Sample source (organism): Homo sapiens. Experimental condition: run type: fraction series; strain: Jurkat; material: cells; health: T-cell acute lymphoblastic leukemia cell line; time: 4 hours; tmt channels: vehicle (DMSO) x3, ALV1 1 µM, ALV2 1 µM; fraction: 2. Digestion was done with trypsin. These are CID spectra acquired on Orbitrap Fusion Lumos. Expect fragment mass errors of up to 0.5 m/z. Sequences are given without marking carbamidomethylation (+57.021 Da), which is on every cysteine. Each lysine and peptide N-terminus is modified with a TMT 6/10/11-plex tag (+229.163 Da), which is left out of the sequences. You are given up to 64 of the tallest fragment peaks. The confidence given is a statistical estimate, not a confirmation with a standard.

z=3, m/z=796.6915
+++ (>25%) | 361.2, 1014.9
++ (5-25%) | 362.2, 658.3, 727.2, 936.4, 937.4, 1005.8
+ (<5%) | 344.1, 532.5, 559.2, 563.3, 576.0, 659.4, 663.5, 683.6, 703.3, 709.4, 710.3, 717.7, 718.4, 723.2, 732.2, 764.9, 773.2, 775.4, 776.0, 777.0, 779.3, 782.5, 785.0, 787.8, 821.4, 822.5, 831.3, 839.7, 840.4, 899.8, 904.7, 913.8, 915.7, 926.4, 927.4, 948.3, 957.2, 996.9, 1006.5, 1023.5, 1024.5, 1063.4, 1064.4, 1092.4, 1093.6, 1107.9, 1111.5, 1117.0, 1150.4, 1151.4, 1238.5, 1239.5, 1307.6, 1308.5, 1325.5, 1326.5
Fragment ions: 1014.9 (b16++), 361.2 (y2), 1005.8 (b16-H2O++ or b16-NH3++), 727.2 (y12++), 936.4 (b6), 362.2 (y2 M+1), 937.4 (b6 M+1), 658.3 (b4), 926.4 (y7), 927.4 (y7 M+1), 559.2 (b3), 1092.4 (b8-H2O), 1093.6 (b8-H2O M+1), 532.5 (y8++), 1063.4 (y8), 1325.5 (b10), 1150.4 (y9), 1238.5 (b9), 659.4 (b4 M+1)
Peptide call: EAEVYDSSQSHESFSDWR
Chance of being right: 0.99
Mods: only the fixed ones | Matched intensity: 70% | Backbone bonds with an ion: 7 of 17 | Taxon: Homo sapiens